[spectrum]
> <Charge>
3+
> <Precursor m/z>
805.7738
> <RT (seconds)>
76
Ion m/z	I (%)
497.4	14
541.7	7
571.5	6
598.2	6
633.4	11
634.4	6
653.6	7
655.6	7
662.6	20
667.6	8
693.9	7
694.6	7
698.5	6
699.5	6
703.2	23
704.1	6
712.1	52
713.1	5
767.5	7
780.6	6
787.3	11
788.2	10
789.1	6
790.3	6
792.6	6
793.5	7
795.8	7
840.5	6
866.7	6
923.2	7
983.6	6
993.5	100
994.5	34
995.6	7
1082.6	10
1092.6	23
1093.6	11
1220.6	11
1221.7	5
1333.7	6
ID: NKPATLSTGLVIQVPEYLSAGEK
Conf.: probable
Modifications: none | Chemical formula: C108H179N27O35 | Calculated monoisotopic mass: 2414.3057 Da | Cleavages seen: 6 of 22 | Neutral mass: 2414.300 Da | Order not shown by the fragments: N1-L10, P15-E16, Y17-K23
Ion assignments:
mz,ion
993.5,y9
712.1,b14^2+
994.5,y9 13C
1092.6,y10
703.2,b14-H2O^2+ or b14-NH3^2+
662.6,b13^2+
497.4,y9^2+
1220.6,y11
1093.6,y10 13C
1082.6,b11
667.6,y12^2+
767.5,y7
1333.7,y12
983.6,b10
1221.7,y11 13C

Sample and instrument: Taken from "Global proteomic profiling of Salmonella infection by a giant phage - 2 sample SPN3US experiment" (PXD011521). The peptides result from digestion with trypsin. These spectra were measured on LTQ Orbitrap Velos. Fragment masses are of low resolution, good to about 0.5 m/z.